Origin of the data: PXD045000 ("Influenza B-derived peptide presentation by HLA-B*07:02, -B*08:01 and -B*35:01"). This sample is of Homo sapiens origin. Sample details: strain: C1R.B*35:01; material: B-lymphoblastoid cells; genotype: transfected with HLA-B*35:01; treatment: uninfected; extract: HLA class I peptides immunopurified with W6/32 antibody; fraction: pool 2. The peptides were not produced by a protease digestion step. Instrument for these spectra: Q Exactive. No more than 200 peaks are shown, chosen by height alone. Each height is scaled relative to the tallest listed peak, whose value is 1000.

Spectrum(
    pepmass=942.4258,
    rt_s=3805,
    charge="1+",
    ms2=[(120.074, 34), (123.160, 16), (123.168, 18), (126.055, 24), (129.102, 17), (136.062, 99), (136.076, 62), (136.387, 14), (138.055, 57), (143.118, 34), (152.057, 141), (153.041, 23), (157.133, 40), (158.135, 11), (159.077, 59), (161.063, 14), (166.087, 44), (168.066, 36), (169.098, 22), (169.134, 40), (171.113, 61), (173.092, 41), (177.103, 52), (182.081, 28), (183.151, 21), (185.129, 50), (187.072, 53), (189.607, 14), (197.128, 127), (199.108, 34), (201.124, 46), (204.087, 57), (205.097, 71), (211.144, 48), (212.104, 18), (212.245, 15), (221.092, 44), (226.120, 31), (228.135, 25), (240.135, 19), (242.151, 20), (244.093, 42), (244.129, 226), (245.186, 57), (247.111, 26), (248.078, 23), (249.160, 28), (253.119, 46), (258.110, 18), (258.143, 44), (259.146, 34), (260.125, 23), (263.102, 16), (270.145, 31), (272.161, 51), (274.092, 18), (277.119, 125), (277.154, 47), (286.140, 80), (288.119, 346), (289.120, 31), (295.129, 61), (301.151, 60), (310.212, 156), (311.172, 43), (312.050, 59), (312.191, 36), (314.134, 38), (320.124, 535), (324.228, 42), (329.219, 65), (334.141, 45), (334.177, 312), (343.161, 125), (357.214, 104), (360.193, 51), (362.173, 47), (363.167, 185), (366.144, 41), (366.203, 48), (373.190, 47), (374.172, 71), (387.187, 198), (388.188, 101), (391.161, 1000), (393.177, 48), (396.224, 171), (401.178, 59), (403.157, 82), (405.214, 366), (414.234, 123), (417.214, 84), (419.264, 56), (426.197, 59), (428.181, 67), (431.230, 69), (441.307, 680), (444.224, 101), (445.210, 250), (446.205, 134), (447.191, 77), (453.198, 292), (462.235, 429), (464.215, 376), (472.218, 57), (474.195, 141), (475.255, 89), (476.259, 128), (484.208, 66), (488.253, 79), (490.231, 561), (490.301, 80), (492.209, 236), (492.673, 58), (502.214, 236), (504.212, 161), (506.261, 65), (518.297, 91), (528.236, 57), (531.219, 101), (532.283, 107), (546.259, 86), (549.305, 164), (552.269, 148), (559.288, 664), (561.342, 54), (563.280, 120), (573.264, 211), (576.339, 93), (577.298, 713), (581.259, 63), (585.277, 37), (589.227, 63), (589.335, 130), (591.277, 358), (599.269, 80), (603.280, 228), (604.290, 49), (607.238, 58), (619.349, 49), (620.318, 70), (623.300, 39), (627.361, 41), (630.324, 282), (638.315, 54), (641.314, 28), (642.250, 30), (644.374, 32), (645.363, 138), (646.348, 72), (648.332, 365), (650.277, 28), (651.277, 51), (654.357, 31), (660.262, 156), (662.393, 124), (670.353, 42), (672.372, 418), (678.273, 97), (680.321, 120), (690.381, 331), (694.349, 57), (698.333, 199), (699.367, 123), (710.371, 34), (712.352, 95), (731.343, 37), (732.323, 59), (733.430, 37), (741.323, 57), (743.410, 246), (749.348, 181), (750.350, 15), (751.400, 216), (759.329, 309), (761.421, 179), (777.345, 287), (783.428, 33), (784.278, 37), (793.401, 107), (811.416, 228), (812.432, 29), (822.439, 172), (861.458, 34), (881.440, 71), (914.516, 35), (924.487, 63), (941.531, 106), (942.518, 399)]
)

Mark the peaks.
166.087 (y1), 295.129 (y2), 453.198 (y4), 552.269 (y5), 623.300 (y6), 205.097 (b2), 320.124 (b3), 391.161 (b4), 490.231 (b5), 591.277 (b6), 777.345 (b8), 277.119 (y2-H2O), 334.141 (y3-H2O), 472.218 (b5-H2O), 573.264 (b6-H2O), 759.329 (b8-H2O), 177.103 (a2), 363.167 (a4), 462.235 (a5), 563.280 (a6), 749.348 (a8), 240.135 (int(VTG-H2O)), 258.143 (int(VTG)), 272.161 (int(AVT)), 286.140 (int(DAV)), 288.119 (int(TGE)), 387.187 (int(DAVT)), 289.120 (int(TGE) M+1), 388.188 (int(DAVT) M+1), 750.350 (a8 M+1)

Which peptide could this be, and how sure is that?
GFDAVTGEF
How sure: 99%
Probably mixed in: TAAIGYLAY, 1+, precursor 942.50. Ions: 173.092 (b2), 182.081 (y1), 244.129 (b3), 253.119 (y2), 357.214 (b4), 366.203 (y3), 414.234 (b5), 577.298 (b6), 690.381 (b7), 699.367 (y6), 761.421 (b8)